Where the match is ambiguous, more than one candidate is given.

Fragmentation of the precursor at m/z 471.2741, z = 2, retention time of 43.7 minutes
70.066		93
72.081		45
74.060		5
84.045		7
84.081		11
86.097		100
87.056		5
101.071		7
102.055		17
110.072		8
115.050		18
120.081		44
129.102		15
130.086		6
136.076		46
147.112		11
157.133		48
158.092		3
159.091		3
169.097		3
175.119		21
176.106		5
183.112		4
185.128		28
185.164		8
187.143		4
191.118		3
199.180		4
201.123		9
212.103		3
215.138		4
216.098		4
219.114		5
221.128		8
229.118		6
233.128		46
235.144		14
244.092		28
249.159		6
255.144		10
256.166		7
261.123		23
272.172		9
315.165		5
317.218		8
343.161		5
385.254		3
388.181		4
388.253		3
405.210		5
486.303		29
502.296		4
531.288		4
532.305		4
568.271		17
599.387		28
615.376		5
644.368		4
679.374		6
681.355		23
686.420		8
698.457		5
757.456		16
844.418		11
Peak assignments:
86.097,Imm-L/I
70.066,Imm-P
72.081,Imm-V
486.303,y_4
599.387,y_5
244.092,b_3
175.119,y_1
115.050,b_2
102.055,Imm-E
235.144,y_4-17(2+)
255.144,y_2-17
272.172,y_2
201.123,int(EV-28)
84.045,Imm-E-18
229.118,int(EV)
343.161,b_4
698.457,y_6
74.060,Imm-T
87.056,a_2
315.165,a_4
215.138,int(IT)
216.098,a_3
187.143,int(IT-28)
385.254,y_3
158.092,y_1-17
Interpretation: GGEVITIPR
Assignment confidence: 99%
Other contenders: none in contention
Mods: none
Molecular formula: C41H72N12O13
Calculated monoisotopic mass: 940.5342 Da
Explained intensity: 50%

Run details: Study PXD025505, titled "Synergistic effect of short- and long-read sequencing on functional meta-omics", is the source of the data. Sample details: organism: human gut metagenome; material: feces; clinical group: healthy; extract: protein fraction from sequential DNA/RNA/protein extraction, in-gel tryptic digest. The protease here was trypsin. Instrument | Q Exactive HF.